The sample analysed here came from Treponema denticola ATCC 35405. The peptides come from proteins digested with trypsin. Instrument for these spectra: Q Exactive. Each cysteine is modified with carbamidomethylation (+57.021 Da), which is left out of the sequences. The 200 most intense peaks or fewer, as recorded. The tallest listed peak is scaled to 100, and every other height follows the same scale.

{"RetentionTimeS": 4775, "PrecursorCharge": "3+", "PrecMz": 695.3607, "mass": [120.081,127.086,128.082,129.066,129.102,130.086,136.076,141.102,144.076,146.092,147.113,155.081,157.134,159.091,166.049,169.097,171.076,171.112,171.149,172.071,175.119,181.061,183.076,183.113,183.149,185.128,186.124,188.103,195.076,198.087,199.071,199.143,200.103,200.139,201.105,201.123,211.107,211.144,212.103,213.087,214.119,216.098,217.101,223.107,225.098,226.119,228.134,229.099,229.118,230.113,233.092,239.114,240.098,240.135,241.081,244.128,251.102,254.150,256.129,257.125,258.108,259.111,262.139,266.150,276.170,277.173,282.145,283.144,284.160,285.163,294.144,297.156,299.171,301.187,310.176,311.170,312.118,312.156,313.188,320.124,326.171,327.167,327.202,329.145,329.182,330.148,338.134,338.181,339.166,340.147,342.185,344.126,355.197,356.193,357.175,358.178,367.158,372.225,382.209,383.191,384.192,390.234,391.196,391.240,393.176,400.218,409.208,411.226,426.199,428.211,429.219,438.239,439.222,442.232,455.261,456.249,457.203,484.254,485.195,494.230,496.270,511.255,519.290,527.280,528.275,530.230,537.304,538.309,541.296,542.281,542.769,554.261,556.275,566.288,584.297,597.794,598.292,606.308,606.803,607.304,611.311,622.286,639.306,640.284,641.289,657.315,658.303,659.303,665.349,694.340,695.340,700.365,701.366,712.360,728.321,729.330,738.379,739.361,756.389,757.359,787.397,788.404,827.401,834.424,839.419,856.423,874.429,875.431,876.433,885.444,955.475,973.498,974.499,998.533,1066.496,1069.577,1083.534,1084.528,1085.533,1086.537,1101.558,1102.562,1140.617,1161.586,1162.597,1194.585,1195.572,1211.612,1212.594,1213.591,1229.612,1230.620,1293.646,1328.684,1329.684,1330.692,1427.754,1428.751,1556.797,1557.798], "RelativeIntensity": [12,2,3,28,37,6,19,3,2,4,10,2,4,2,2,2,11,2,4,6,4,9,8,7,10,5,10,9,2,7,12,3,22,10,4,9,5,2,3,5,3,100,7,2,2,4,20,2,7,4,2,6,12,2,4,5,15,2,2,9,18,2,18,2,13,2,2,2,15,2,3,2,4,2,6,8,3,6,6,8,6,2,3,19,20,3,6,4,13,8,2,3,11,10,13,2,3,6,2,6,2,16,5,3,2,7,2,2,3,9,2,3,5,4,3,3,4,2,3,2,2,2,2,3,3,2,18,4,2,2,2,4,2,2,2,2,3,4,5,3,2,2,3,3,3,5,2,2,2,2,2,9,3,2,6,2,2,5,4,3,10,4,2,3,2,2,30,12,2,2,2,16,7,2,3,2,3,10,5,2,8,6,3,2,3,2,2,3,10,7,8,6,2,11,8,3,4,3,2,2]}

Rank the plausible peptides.
  TNLAQEVVQQVSSYFKDK, very strong

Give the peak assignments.
* 120.081 = immonium F
* 129.102 = y1-H2O
* 130.086 = y1-NH3
* 136.076 = immonium Y
* 147.113 = y1
* 157.134 = LA-CO internal
* 171.149 = VV-CO internal
* 185.128 = LA internal
* 188.103 = a2
* 198.087 = b2-H2O
* 199.071 = b2-NH3
* 199.143 = VV internal
* 200.103 = AQ internal
* 200.139 = NL-CO internal
* 201.105 = AQ internal isotope
* 201.123 = EV-CO internal
* 211.107 = EV-H2O internal
* 216.098 = b2
* 217.101 = b2 isotope
* 223.107 = SY-CO internal
* 228.134 = NL internal
* 229.118 = EV internal
* 230.113 = QE-CO internal
* 233.092 = SY-H2O internal
* 240.098 = QE-H2O internal
* 244.128 = y2-H2O
* 251.102 = SY internal
* 257.125 = QQ internal
* 258.108 = QE internal
* 259.111 = QE internal isotope
* 262.139 = y2
* 276.170 = FK internal
* 277.173 = FK internal isotope
* 299.171 = NLA internal
* 301.187 = a3
* 311.170 = b3-H2O
* 312.156 = b3-NH3
* 313.188 = LAQ internal
* 320.124 = SSY-H2O internal
* 327.202 = VVQ internal
* 329.145 = AQE internal
* 329.182 = b3
* 330.148 = AQE internal isotope
* 338.134 = SSY internal
* 339.166 = QEV-H2O internal
* 356.193 = VQQ internal
* 357.175 = QEV internal
* 358.178 = QEV internal isotope
* 372.225 = y3-H2O
* 382.209 = b4-H2O
* 383.191 = b4-NH3
* 384.192 = b4-NH3 isotope
* 390.234 = y3
* 391.196 = FKD internal
* 391.240 = y3 isotope
* 400.218 = b4
* 428.211 = AQEV internal
* 442.232 = LAQE internal
* 455.261 = VVQQ internal
* 511.255 = b5-NH3
* 519.290 = y4-H2O
* 528.275 = b5
* 537.304 = y4
* 538.309 = y4 isotope
* 542.281 = y9-H2O^2+
* 542.769 = y9-NH3^2+
* 554.261 = YFKD internal
* 606.308 = y10-H2O^2+
* 606.803 = y10-NH3^2+
* 607.304 = y10-NH3^2+ isotope
* 639.306 = b6-H2O
* 657.315 = b6
* 700.365 = y5
* 701.366 = y5 isotope
* 738.379 = b7-H2O
* 739.361 = b7-NH3
* 756.389 = b7
* 787.397 = y6
* 788.404 = y6 isotope
* 834.424 = y14-NH3^2+
* 856.423 = y7-H2O
* 874.429 = y7
* 875.431 = y7 isotope
* 876.433 = y7 2nd isotope
* 973.498 = y8
* 974.499 = y8 isotope
* 1084.528 = y9-NH3
* 1085.533 = y9-NH3 isotope
* 1086.537 = y9-NH3 2nd isotope
* 1101.558 = y9
* 1102.562 = y9 isotope
* 1211.612 = y10-H2O
* 1212.594 = y10-NH3
* 1213.591 = y10-NH3 isotope
* 1229.612 = y10
* 1230.620 = y10 isotope
* 1328.684 = y11
* 1329.684 = y11 isotope
* 1330.692 = y11 2nd isotope
* 1427.754 = y12
* 1428.751 = y12 isotope
* 1556.797 = y13
* 1557.798 = y13 isotope